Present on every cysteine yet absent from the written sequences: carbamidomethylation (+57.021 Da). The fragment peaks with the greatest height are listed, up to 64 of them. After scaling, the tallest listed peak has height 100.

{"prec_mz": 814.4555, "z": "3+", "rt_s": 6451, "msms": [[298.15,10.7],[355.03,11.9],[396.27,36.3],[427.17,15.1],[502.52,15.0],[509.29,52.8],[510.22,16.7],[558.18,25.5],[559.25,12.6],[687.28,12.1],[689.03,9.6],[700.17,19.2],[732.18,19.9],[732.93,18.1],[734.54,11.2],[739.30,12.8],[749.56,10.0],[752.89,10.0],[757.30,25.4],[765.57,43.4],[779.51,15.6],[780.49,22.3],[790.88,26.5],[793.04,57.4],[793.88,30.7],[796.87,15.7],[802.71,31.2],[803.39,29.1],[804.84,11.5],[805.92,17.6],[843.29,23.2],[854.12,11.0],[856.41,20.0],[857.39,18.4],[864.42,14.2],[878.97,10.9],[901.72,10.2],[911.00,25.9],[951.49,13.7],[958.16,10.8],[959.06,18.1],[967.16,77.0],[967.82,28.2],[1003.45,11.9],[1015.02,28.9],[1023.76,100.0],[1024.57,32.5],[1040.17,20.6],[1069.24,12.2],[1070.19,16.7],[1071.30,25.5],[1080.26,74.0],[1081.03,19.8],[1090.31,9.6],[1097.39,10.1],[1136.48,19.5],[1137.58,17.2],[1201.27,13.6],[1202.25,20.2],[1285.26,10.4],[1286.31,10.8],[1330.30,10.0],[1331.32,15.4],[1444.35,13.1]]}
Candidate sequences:
#1 QYAPLLAVFSSQGQSELILLQK(+8.01), probability 99%
Modified residues: a heavy SILAC label on K22
Formula: C106[13C]6H181N25[15N]2O33
Theoretical neutral mass: 2440.3457 Da
Explained intensity: 46%
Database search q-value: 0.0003
Source protein: eIF5-mimic protein 1 (BZW2, Q9Y6E2)
Position in protein: 324-345
Taxon: Homo sapiens
Fragment annotation:
m/z 396.27: y3
m/z 509.29: y4
m/z 510.22: y4 isotope
m/z 739.30: b7-H2O
m/z 757.30: b7
m/z 780.49: b15-H2O++
m/z 793.04: y14++
m/z 843.29: y15++
m/z 854.12: b16++
m/z 856.41: b8
m/z 864.42: y7
m/z 878.97: y16++
m/z 951.49: y8
m/z 958.16: b18-H2O++
m/z 967.16: b18++
m/z 1003.45: b9
m/z 1023.76: b19++
m/z 1040.17: y19++
m/z 1080.26: b20++
m/z 1136.48: y10
m/z 1137.58: y10 isotope

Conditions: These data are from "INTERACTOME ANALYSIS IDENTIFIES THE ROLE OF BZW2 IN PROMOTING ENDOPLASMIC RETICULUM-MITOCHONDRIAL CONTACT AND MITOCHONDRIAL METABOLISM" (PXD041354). Source species: Homo sapiens. Conditions of this sample: strain: HEK293; material: cells; genotype: stable BZW2 expression; extract: anti-FLAG immunoprecipitation. Peptides were generated by digestion with trypsin. Run on Orbitrap Fusion, fragmented with CID. Expect fragment mass errors of up to 0.5 m/z.